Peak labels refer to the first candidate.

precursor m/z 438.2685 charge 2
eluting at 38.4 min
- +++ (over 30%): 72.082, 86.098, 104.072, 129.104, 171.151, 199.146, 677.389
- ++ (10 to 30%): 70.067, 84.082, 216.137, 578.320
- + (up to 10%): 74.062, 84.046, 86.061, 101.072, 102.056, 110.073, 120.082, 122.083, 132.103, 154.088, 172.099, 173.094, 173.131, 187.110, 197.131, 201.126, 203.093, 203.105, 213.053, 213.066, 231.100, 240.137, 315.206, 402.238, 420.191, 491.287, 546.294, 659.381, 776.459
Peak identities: 72.082 is imm(V) | 84.082 is imm(K-NH3) | 86.098 is imm(L/I) | 132.103 is y1 | 171.151 is a2 | 187.110 is int. VS | 199.146 is b2 | 201.126 is y2-H2O | 216.137 is int. SK | 315.206 is int. VSK | 402.238 is int. VSKS | 491.287 is y5 | 578.320 is y6 | 659.381 is y7-H2O | 677.389 is y7 | 776.459 is y8
Putative IDs:
1. VVVSKSGSL | confident
Calculated mass: 874.5124 Da
Precursor error: +11.5 ppm
Protein's organism: Homo sapiens

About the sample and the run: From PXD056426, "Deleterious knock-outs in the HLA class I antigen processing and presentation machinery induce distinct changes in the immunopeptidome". Taxonomy: Homo sapiens. Sample conditions: strain: HAP1; material: cultured cells; extract: HLA class I immunopeptides (W6/32 immunoprecipitation). The workflow contained no protease digestion step. Fragmentation by HCD; spectra measured on Q Exactive HF.